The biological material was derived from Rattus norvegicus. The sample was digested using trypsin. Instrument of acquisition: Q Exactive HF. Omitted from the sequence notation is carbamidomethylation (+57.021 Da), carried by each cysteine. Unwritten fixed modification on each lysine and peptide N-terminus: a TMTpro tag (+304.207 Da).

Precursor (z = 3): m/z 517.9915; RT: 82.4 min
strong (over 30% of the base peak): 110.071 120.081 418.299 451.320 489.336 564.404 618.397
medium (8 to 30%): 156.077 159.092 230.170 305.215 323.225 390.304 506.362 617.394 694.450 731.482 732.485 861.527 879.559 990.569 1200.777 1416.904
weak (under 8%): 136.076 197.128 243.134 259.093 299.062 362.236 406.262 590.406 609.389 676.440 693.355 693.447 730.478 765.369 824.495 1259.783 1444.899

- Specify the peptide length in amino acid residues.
  The peptide has 8 residues.

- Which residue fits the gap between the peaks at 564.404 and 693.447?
  A residue mass of 129.043, that of glutamate (E), matches the observed gap of 129.043.

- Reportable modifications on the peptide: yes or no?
  No modifications to list.

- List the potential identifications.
  IAQLEEIK - 0.99

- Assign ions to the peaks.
  m/z 305.22: intact tag
m/z 390.30: a1
m/z 418.30: b1
m/z 451.32: y1
m/z 489.34: b2
m/z 564.40: y2
m/z 617.39: b3
m/z 693.45: y3
m/z 730.48: b4

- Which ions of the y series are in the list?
  y1, y2 and y3.